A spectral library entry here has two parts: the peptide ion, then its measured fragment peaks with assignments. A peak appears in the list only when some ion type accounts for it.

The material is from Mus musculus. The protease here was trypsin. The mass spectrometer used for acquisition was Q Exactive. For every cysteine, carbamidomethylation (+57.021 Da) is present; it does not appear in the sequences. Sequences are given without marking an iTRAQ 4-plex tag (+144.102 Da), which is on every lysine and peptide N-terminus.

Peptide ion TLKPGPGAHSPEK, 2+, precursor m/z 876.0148
110.0710	16	H immonium
145.1080	37	intact tag
218.1610	11	a1
225.0980	8	internal HS
246.1570	23	b1
291.2150	65	y1
359.2400	6	b2
370.2570	7	internal KP
380.1930	9	internal PGPGA
402.2480	10	y2-H2O
420.2560	18	y2
517.2530	14	internal PGPGAH
517.3100	100	y3
586.3300	8	y4-H2O
603.4430	22	a3
604.3430	54	y4
613.4240	5	b3-H2O
631.4380	50	b3
723.3930	7	y5-H2O
741.4030	10	y5
785.5130	10	b5
966.5080	15	y8
982.6280	7	a8
1010.6210	5	b8
1023.5330	16	y9
1102.5790	11	y10-H2O
1120.5850	36	y10
Est. probability: 0.99